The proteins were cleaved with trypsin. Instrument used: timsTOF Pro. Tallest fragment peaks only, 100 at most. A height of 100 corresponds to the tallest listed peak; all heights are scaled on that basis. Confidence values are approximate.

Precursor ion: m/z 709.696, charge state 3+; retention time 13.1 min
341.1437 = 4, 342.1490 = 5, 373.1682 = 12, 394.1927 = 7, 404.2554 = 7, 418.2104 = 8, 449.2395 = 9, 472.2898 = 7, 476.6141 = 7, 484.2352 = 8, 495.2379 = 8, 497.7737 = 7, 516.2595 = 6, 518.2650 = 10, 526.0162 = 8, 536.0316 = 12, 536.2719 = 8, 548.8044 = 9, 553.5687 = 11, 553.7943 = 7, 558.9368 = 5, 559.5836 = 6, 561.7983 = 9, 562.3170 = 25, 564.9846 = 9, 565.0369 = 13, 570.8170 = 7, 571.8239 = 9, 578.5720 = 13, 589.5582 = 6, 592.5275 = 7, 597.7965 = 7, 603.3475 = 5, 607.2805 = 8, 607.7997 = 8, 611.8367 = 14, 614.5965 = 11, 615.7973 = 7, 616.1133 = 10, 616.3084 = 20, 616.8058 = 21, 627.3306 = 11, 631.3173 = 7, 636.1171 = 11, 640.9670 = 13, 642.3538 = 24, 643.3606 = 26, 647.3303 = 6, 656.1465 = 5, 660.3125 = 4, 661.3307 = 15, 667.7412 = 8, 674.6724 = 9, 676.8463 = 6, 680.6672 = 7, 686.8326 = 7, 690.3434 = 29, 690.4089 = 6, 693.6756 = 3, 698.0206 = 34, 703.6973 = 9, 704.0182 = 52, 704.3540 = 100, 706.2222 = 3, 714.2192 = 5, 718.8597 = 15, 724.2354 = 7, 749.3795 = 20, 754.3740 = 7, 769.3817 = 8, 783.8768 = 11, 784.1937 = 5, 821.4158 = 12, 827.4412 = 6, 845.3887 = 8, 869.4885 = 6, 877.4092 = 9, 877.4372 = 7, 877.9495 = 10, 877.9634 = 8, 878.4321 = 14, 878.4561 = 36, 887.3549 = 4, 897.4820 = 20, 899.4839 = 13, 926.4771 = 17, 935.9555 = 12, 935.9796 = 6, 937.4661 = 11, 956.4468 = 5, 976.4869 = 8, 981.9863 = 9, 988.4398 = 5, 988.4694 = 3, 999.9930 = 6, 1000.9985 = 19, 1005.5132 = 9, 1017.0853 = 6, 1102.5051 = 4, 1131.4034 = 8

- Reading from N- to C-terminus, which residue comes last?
  Residue: lysine (K).

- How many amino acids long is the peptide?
  19 residues long.

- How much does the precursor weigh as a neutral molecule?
  The calculation (m/z − 1.00728) × 3 returns 2126.066 Da.

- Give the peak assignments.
    404.26 y(3) +KEK
  562.32 y(5) +AS
  877.44 y(8) +EGE
  615.80 y(11)^2 +PQQ
  821.42 y(15)^2
  877.95 y(16)^2 +L
  999.99 y(18)^2 +ED
  373.17 b(3) +KED
  642.35 b(5) +LR
  897.48 b(8) +PSA
  449.24 b(8)^2
  497.77 b(9)^2 +P
  561.80 b(10)^2 +Q
  690.34 b(12)^2 +QE
  718.86 b(13)^2 +G
  926.48 b(17)^2
  988.47 y(9)-17
  607.28 y(11)-17^2
  981.99 b(18)-18^2
  869.49 a(8)
  703.70 parent-18^3
  704.02 parent-17^3
  704.35 parent-17^3+i

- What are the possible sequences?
  KEDLRPSAPQQEGEASKEK
Estimated confidence: very strong
Lower-ranked matches: none

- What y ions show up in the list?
  y3, y5, y8, y11, y15, y16 and y18.

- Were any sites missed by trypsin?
  Yes: after K1 and K17 (2 in all).